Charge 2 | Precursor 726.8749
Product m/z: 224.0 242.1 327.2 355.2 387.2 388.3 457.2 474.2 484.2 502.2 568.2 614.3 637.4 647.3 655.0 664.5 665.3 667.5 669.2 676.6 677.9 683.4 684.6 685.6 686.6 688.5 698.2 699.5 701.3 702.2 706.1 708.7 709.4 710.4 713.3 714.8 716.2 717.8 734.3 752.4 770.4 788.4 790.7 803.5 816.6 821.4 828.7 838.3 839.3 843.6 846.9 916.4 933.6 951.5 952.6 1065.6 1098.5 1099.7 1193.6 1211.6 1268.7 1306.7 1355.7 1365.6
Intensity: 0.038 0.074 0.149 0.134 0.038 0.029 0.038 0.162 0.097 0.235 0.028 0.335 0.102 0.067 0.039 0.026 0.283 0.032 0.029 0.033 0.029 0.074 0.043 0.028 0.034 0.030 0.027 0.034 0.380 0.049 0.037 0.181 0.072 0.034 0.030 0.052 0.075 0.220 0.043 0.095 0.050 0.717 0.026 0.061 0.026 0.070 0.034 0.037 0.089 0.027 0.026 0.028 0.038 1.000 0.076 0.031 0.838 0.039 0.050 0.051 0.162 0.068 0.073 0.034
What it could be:
1. PSGLFYSSPEQLK - firm, 99%
Formula: C67H101N15O21
Theoretical neutral mass: 1451.7296 Da
Precursor error: +3.9 ppm
Matched intensity: 81%
Backbone bonds with an ion: 10 of 12
Taxon: Mesomycoplasma hyopneumoniae
Precursor neutral mass: 1451.735 Da
Peptide ends: one end was not made by the enzyme
Order taken from the database: P9-E10, Q11-L12
Fragment ions: b3 at 242.1, a4 at 327.2, b4 at 355.2, a5 at 474.2, b5-H2O at 484.2, b5 at 502.2, y5 at 614.3, a6 at 637.4, b6-H2O at 647.3, b6 at 665.3, y6-H2O at 683.4, y6-H2O 13C at 684.6, y6 at 701.3, y6 13C at 702.2, parent-H2O²⁺ at 717.8, b7-H2O at 734.3, b7 at 752.4, y7-H2O at 770.4, y7 at 788.4, b8-H2O at 821.4, b8 at 839.3, y8 at 951.5, y8 13C at 952.6, b10 at 1065.6, y9 at 1098.5, y9 13C at 1099.7, y10 at 1211.6, y11 at 1268.7, b12 at 1306.7, y12 at 1355.7

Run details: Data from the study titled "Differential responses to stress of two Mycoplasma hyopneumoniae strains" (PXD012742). The study covers Mesomycoplasma hyopneumoniae J and Mesomycoplasma hyopneumoniae 7448. Sample conditions: strain: 7448; treatment: control (no stress). Proteins were cut into peptides with trypsin. Tandem mass spectra were obtained on LTQ Orbitrap Elite by means of CID fragmentation. MS2 resolution: low (0.5 m/z tolerance).